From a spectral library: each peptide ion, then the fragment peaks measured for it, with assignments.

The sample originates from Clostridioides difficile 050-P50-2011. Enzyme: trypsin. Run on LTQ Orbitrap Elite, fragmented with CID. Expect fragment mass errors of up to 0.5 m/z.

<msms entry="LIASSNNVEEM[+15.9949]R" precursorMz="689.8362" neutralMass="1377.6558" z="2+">
<mz_array>227.2 483.7 547.6 550.8 568.7 576.8 580.3 586.4 602.0 608.5 611.9 617.4 626.4 640.6 646.4 649.4 658.1 660.3 663.7 672.2 673.2 675.6 676.6 677.8 678.9 681.3 681.9 769.5 793.6 959.7 969.4 994.5 996.9 1031.6 1081.5 1083.4 1102.3 1152.5 1153.6 1154.5</mz_array>
<intensity_array>210 126 153 133 171 414 319 150 120 116 127 309 120 133 168 258 195 215 140 1000 695 283 165 232 387 436 115 208 181 120 202 119 135 113 234 129 119 305 286 114</intensity_array>
<annotation>"b2" "" "" "" "" "y10^2" "y4" "b6" "" "" "" "" "" "" "" "" "" "" "" "" "" "" "" "" "" "p-H2O^2" "" "" "" "" "" "y8" "" "" "y9" "" "" "y10" "" ""</annotation>
</msms>
Confidence in the match: near certain, 99%

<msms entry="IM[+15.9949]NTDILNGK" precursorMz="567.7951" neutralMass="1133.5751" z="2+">
<mz_array>180.0 201.1 261.1 431.2 437.3 439.3 448.1 465.0 466.0 468.4 469.3 476.3 502.5 511.3 531.3 535.7 536.3 537.7 538.4 539.4 544.2 546.0 547.9 549.2 550.1 551.0 555.4 556.4 557.5 558.5 559.4 659.4 694.4 697.5 747.5 761.4 822.4 874.5 875.4 935.4</mz_array>
<intensity_array>50 32 32 32 53 34 68 39 34 1000 70 35 54 206 39 60 62 129 47 37 45 65 33 123 159 108 40 34 33 365 206 69 92 74 33 58 86 286 91 57</intensity_array>
<annotation>"" "" "b2" "y4" "" "" "a4" "" "" "" "" "b4" "" "y9^2" "" "" "" "" "" "" "y5" "" "" "" "" "" "" "" "" "p-H2O^2" "" "y6" "" "" "" "" "" "y8" "y8 13C" ""</annotation>
</msms>
Confidence in the match: near certain, 99%

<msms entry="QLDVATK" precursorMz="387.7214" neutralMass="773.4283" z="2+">
<mz_array>147.1 225.1 248.1 294.9 319.2 320.2 353.2 359.2 369.3 370.2 371.2 378.8 379.8 411.2 412.3 418.3 439.2 440.3 467.6 510.3 533.4 588.5 757.5</mz_array>
<intensity_array>11 11 25 14 135 12 10 11 56 102 18 1000 22 49 10 11 65 11 16 16 23 13 12</intensity_array>
<annotation>"y1" "b2-NH3" "y2" "" "y3" "" "" "" "" "" "" "p-H2O^2" "" "" "" "" "b4-NH3" "b4-NH3 13C" "" "" "y5" "" ""</annotation>
</msms>
Confidence in the match: near certain, 99%

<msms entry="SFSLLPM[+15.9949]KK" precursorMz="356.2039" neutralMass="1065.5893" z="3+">
<mz_array>120.1 185.2 207.1 208.1 213.2 235.1 236.2 260.2 267.0 268.0 269.1 312.1 316.7 321.1 327.2 328.2 329.0 334.9 337.3 338.2 339.3 340.2 344.3 346.7 347.4 350.3 373.6 384.9 407.7 416.9 417.8 456.2 457.0 481.5 490.4 519.3 520.3</mz_array>
<intensity_array>11 10 208 22 11 109 13 24 42 110 44 11 13 14 15 22 29 15 20 79 45 14 25 12 28 34 20 20 23 1000 66 19 16 73 70 34 13</intensity_array>
<annotation>"" "" "a2" "" "" "b2" "" "y4^2" "" "" "" "" "" "" "" "" "" "" "" "" "" "" "" "" "" "" "" "" "" "y7^2" "" "" "" "" "y8^2" "y4" "y4 13C"</annotation>
</msms>
Confidence in the match: very likely, 95%

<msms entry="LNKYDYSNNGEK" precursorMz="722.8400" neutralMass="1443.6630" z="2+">
<mz_array>258.1 260.2 334.2 463.2 464.3 519.4 520.5 561.3 587.6 598.5 600.6 609.5 634.6 646.2 647.3 648.4 649.7 663.9 666.5 672.2 678.4 682.6 690.0 694.8 696.3 700.8 703.4 705.3 706.2 712.1 714.2 714.9 811.4 926.5 927.4 1089.5 1090.4 1091.6 1217.6 1218.7</mz_array>
<intensity_array>312 121 113 510 201 155 121 130 179 134 151 596 257 117 172 145 171 130 235 241 231 125 210 165 188 243 142 612 1000 111 600 395 327 591 370 741 365 142 131 121</intensity_array>
<annotation>"" "" "" "" "" "b4" "" "y5" "" "" "" "y10^2" "b5" "" "" "y6" "" "" "y11^2" "" "" "" "" "" "" "" "" "" "" "" "p-H2O^2" "" "y7" "y8" "y8 13C" "y9" "y9 13C" "" "y10" "y10 13C"</annotation>
</msms>
Confidence in the match: near certain, 99%